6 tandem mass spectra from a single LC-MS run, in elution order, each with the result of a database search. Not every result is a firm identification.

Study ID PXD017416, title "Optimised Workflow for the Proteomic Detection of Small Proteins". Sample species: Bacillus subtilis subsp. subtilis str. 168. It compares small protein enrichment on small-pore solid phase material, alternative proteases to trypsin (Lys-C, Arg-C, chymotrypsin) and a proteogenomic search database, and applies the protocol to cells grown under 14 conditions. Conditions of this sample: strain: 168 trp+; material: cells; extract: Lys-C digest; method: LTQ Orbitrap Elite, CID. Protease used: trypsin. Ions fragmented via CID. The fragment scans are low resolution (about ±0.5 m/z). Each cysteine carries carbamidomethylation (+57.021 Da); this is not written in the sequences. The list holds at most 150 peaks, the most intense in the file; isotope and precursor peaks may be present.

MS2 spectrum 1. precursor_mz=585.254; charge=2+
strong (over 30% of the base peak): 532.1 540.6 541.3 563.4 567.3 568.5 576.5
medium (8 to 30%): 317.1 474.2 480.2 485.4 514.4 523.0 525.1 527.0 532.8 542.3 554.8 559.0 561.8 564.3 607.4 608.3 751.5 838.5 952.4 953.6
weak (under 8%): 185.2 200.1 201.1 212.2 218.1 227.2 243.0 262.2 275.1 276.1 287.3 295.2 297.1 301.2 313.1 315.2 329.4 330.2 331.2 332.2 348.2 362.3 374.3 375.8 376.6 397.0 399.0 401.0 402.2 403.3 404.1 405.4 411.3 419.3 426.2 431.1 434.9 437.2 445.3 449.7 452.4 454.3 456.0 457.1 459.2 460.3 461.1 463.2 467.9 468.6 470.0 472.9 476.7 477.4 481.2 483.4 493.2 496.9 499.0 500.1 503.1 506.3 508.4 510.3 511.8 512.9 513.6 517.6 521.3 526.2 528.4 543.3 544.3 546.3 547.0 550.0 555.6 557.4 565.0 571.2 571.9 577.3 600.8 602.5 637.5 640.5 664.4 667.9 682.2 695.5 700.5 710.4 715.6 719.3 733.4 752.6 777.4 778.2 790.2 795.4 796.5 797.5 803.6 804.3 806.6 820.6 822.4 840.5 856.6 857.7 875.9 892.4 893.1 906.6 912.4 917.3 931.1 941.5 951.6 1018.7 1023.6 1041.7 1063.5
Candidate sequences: {"(carb)-MREFGSSNQA": 0.85}
Intensity explained: 28%; Organism: Bacillus subtilis; Neutral mass: 1168.493 Da
Marked peaks: 576.5 prec-H2O++, 563.4 y6, 838.5 b7, 607.4 b4, 751.5 b6, 952.4 b8, 564.3 y6 isotope, 953.6 b8 isotope, 608.3 b4 isotope, 710.4 y7, 419.3 y4, 752.6 b6 isotope, 332.2 y3, 664.4 b5, 733.4 b6-H2O, 331.2 b2, 402.2 y4-NH3, 460.3 b3, 822.4 y8-NH3, 315.2 y3-NH3, 506.3 y5

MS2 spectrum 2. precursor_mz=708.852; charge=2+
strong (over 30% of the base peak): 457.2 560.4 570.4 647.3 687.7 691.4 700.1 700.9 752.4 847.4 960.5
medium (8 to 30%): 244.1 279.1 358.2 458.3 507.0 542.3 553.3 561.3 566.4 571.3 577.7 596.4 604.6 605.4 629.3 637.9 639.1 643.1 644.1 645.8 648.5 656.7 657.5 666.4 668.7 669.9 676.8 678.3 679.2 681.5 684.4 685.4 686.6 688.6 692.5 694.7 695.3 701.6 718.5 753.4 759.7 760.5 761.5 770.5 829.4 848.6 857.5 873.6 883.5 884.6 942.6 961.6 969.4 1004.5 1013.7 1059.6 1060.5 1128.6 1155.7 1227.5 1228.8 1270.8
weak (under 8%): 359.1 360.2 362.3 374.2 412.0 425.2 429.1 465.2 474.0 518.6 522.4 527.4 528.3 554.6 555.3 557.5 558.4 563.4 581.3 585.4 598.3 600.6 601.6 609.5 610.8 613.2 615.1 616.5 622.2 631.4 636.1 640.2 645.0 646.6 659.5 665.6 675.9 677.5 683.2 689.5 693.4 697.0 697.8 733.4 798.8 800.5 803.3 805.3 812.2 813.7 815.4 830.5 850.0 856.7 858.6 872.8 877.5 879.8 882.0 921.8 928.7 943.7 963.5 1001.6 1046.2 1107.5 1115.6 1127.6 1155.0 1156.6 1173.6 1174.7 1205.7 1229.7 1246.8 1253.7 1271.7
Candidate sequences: {"(carb)-AQDVISLSDSNPK": 0.80}
Neutral mass: 1415.689 Da
Marked peaks: 700.1 prec-H2O++, 647.3 y6, 560.4 y5, 752.4 b7-H2O, 847.4 y8, 960.5 y9, 457.2 b4, 570.4 b5, 244.1 y2, 358.2 b3 or y3, 961.6 y9 isotope, 657.5 b6, 1059.6 y10 or b10, 857.5 b8, 571.3 b5 isotope, 760.5 y7, 458.3 b4 isotope, 553.3 b5-NH3, 1270.8 b12, 561.3 y5 isotope, 1155.7 b11-H2O, 770.5 b7, 829.4 y8-H2O or a8, 629.3 y6-H2O or a6, 648.5 y6 isotope, 542.3 a5 or y5-H2O, 858.6 b8 isotope, 1174.7 y11, 1173.6 b11, 1271.7 b12 isotope

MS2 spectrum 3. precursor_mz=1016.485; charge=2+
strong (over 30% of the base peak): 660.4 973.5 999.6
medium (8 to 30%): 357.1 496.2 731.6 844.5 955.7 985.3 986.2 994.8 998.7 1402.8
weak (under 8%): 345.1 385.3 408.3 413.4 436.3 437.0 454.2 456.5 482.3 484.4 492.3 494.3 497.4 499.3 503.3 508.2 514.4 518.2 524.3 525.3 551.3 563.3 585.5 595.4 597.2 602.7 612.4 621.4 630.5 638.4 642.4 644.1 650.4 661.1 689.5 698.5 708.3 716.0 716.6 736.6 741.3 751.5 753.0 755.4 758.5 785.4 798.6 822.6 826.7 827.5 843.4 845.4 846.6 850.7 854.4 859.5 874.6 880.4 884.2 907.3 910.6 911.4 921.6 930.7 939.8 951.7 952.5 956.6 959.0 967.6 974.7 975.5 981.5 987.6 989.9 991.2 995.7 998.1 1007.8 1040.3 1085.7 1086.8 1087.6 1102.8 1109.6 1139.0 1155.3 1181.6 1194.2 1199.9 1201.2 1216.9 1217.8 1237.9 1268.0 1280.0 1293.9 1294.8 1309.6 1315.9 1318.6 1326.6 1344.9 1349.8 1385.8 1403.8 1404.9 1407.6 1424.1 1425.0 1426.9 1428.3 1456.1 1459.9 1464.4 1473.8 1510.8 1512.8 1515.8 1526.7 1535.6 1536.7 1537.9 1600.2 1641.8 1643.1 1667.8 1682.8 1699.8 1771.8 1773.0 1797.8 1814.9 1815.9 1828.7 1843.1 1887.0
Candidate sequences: {"(carb)-ETDQISVNQDHLLYDAK": 0.30}
Neutral mass: 2030.955 Da
Marked peaks: 1402.8 y12, 496.2 y4, 1814.9 b15, 1797.8 b15-NH3, 1216.9 y10, 822.6 y14++, 1815.9 b15 isotope, 630.5 b5, 1315.9 y11, 1515.8 y13, 859.5 y7, 758.5 y13++, 1699.8 b14, 499.3 b4-H2O, 1403.8 y12 isotope, 1217.8 y10 isotope, 497.4 y4 isotope

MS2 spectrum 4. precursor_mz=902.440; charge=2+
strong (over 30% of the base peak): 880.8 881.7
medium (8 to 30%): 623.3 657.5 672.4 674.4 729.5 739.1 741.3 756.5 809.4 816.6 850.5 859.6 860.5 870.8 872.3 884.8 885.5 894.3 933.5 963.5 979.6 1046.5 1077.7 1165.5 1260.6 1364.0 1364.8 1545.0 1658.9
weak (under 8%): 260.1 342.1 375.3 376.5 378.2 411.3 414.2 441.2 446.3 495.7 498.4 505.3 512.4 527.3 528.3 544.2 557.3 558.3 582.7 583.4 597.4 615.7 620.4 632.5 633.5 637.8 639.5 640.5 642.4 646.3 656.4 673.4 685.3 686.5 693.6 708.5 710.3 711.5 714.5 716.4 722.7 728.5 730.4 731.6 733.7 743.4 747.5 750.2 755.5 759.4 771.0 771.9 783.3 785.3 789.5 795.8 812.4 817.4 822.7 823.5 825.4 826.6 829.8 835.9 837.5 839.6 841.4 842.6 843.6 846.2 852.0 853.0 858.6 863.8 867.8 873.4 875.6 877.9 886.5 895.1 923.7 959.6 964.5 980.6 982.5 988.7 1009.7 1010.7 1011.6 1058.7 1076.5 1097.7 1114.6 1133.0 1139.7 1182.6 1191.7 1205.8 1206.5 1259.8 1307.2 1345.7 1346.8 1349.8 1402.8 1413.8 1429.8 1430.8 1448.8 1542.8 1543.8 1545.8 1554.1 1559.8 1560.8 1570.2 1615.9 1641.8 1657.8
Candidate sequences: {"(carb)-GIQVGTEIM(ox)SGPEADIK": 0.85}
Intensity explained: 14%; Organism: Bacillus subtilis; Neutral mass: 1802.865 Da
Marked peaks: 963.5 y9, 729.5 y7, 1545.0 b15, 816.6 y8, 672.4 y6, 1364.0 y13, 841.4 b8, 1429.8 b14, 730.4 y7 isotope, 441.2 b4, 1657.8 b16, 1545.8 b15 isotope, 728.5 b7, 375.3 y3, 1430.8 b14 isotope, 988.7 b9, 446.3 y4, 842.6 b8 isotope, 964.5 y9 isotope, 1114.6 b11-H2O, 823.5 b8-H2O, 1205.8 y11, 817.4 y8 isotope, 498.4 b5

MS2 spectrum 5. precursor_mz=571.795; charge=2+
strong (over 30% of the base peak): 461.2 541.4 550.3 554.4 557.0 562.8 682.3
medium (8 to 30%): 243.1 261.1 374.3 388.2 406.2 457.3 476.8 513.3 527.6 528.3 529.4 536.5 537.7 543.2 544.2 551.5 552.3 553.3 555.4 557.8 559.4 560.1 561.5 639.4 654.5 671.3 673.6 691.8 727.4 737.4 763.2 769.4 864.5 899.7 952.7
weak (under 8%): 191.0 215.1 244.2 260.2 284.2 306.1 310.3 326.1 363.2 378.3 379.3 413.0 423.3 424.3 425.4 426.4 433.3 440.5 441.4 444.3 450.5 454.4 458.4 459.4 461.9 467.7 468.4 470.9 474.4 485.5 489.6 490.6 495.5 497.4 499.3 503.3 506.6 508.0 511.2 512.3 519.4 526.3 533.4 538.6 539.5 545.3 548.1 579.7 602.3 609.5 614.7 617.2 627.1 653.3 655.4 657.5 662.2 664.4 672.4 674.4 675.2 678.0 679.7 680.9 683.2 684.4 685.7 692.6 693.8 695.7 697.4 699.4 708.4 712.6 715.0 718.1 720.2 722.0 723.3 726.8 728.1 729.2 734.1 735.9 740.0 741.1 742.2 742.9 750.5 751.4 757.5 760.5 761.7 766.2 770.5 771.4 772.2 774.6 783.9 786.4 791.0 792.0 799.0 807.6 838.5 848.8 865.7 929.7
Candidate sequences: {"(carb)-FSQYISINK": 0.85}
Intensity explained: 26%; Organism: Bacillus subtilis; Neutral mass: 1141.575 Da
Marked peaks: 562.8 prec-H2O++, 461.2 y4, 682.3 b5, 737.4 y6, 864.5 b7-H2O, 769.4 b6, 261.1 y2, 243.1 y2-H2O, 374.3 y3, 406.2 b3, 476.8 y8++, 388.2 b3-H2O, 191.0 b1, 865.7 b7-H2O isotope, 683.2 b5 isotope, 770.5 b6 isotope

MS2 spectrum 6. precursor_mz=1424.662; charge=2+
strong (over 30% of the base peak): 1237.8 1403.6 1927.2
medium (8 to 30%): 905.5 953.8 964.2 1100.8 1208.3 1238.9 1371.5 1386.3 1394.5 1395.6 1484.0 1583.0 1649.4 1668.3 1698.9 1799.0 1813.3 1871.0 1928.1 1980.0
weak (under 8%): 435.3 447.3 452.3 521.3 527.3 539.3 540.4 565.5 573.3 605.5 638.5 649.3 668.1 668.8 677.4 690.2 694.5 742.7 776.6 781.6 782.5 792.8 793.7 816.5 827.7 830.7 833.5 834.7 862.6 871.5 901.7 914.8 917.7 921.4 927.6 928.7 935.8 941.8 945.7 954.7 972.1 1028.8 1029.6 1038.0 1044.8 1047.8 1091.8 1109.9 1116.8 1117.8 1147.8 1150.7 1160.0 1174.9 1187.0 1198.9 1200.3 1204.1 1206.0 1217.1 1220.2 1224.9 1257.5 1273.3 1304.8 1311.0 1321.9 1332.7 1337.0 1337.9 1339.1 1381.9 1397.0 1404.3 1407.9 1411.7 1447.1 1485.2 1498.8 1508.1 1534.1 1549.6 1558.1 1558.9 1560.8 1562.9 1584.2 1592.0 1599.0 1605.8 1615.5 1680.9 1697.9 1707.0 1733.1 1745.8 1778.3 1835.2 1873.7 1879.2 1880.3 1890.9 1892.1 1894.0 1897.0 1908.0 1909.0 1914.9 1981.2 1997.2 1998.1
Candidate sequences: {"(carb)-GFGFIEVEGGDDVFVHFTAIEGDGYK": 0.85}
Intensity explained: 28%; Organism: Bacillus subtilis; Neutral mass: 2847.309 Da
Marked peaks: 1237.8 y11, 1927.2 y18, 1484.0 y13, 1928.1 y18 isotope, 1583.0 y14, 1100.8 y10, 953.8 y9, 964.2 y18++, 1238.9 y11 isotope, 1337.0 y12, 1028.8 y19++, 694.5 b6, 565.5 b5, 954.7 y9 isotope, 452.3 b4, 1584.2 y14 isotope, 742.7 y13++, 1997.2 b18, 781.6 y7